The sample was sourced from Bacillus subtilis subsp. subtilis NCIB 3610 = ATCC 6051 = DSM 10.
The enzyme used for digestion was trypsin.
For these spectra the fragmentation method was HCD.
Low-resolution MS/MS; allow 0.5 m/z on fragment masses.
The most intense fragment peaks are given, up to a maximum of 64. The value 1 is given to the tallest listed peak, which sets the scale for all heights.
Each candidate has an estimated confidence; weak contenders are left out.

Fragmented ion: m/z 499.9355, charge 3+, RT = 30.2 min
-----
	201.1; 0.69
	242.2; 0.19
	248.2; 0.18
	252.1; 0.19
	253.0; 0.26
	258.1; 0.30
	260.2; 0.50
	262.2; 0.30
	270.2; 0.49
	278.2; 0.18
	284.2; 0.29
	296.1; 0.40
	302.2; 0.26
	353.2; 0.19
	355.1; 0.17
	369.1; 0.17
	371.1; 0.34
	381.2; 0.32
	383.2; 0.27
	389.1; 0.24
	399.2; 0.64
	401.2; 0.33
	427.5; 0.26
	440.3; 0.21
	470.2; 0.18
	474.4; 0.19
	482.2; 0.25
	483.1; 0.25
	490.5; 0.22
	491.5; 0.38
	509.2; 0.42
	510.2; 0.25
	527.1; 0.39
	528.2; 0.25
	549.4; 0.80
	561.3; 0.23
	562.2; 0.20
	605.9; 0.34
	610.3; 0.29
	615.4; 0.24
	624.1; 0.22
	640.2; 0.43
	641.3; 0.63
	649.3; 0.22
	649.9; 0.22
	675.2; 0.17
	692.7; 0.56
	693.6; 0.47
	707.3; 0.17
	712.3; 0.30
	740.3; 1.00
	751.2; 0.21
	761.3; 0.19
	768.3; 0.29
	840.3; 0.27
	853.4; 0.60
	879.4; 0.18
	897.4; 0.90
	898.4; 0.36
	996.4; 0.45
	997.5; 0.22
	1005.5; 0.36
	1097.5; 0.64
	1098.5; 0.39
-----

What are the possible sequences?
LSSITVEQIQHDK
Est. probability: 99%

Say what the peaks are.
- y2, 262.2
- y3, 399.2
- y4, 527.1
- y5, 640.2
- y6, 768.3
- y7, 897.4
- y8, 996.4
- y9, 1097.5
- y9++, 549.4
- y10++, 605.9
- y11++, 649.3
- y12++, 692.7
- b2, 201.1
- b4, 401.2
- y7-H2O, 879.4
- y7-H2O++, 440.3
- b4-H2O, 383.2
- a3, 260.2
- b11-NH3++ or b11-H2O++, 610.3
- y7 isotope, 898.4
- y8 isotope, 997.5
- y9 isotope, 1098.5